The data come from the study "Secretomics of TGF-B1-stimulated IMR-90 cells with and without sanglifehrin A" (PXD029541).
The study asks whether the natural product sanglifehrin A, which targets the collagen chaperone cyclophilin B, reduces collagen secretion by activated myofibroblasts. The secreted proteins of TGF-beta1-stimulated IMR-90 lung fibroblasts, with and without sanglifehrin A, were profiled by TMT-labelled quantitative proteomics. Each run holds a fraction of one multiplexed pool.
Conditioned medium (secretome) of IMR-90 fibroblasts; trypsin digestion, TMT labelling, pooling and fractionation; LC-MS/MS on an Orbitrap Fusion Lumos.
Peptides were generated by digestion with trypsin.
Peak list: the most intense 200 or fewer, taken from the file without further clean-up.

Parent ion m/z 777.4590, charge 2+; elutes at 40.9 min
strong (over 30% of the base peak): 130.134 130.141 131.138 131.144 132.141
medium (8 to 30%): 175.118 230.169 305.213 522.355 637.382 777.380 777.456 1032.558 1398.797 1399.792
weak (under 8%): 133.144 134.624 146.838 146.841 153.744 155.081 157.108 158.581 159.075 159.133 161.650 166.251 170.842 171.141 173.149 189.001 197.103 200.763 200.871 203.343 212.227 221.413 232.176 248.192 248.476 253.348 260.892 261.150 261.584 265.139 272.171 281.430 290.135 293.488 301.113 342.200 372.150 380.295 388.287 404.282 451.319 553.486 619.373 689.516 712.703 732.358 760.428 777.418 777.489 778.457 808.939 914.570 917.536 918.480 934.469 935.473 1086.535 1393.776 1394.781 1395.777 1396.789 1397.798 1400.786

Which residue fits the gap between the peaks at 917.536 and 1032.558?
For a gap of 115.022, the match is aspartate (D), with residue mass 115.027.

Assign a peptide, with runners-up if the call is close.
{"GENALK[TMTpro]DAK[TMTpro]": "firm"}

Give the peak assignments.
tag reporter at 130.134, tag reporter at 130.141, tag reporter at 131.138, tag reporter at 131.144, tag reporter at 132.141, tag reporter at 133.144, a2 at 159.075, b3 at 301.113, cleaved tag at 305.213, b4 at 372.150, y1 at 451.319, y2 at 522.355, y3-H2O at 619.373, y3 at 637.382, p^2+ at 777.456, b6 at 917.536, b7 at 1032.558